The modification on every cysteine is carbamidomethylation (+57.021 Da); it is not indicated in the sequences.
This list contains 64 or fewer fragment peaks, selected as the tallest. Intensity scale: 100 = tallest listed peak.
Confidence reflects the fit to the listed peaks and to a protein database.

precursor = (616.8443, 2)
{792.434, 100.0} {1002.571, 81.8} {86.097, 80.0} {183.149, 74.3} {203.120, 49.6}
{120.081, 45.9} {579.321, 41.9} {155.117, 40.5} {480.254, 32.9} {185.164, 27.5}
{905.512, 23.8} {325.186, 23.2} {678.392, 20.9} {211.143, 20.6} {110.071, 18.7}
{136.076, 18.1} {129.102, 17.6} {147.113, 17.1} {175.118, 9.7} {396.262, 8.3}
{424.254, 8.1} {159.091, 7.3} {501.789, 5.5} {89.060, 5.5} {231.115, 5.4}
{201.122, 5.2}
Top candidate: VMPINVVGFTR
Estimated probability: 0.99
Modified residues: none
Molecular formula: C56H93N15O14S
Error: -0.5 ppm
Matched intensity: 79%
Backbone bonds with an ion: 7 of 10
From protein: Eukaryotic translation initiation factor 3 subunit B (PBANKA_1232500, A0A509ANK3)
Protein's organism: Plasmodium berghei
Neutral mass: 1231.674 Da
What each peak is:
mz,ion
86.097,imm L/I
120.081,imm F
175.118,y1
183.149,internal PI-CO
203.120,a2
211.143,internal PI
231.115,b2
325.186,internal PIN
424.254,internal PINV
480.254,y4
501.789,y9²⁺
579.321,y5
678.392,y6
792.434,y7
905.512,y8
1002.571,y9

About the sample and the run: Protease used: trypsin. Instrument for these spectra: Q Exactive Plus.